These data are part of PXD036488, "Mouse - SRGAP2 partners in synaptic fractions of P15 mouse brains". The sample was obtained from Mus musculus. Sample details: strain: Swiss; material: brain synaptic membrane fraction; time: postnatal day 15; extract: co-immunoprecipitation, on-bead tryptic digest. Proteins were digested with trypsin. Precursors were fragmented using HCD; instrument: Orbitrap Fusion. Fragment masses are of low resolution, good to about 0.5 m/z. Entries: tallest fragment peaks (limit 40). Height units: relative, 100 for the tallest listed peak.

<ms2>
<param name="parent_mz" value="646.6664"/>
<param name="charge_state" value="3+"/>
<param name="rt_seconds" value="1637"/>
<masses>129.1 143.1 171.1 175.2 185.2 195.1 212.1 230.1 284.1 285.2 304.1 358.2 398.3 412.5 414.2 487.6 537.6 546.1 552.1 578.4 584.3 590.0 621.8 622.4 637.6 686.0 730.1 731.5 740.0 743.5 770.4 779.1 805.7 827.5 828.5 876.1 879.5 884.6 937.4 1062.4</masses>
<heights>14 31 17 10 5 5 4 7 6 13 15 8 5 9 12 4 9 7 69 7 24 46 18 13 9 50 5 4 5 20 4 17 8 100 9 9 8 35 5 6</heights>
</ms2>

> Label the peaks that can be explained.
175.2 (y1), 304.1 (y2), 537.6 (y8^2), 621.8 (y10^2), 686.0 (y11^2), 743.5 (y12^2), 779.1 (y13^2), 827.5 (y14^2), 552.1 (y14^3), 884.6 (y15^2), 590.0 (y15^3), 171.1 (b2), 285.2 (b3), 143.1 (a2), 584.3 (y15-H2O^3 or y15-NH3^3)

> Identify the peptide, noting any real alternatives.
GINPADKPAWAREVEER (0.99)

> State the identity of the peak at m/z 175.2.
What appears at m/z 175.2 is y1, namely the last residue (R), charge 1+.

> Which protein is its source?
Misshapen-like kinase 1 (Mink1, Q9JM52), residues 512 to 528.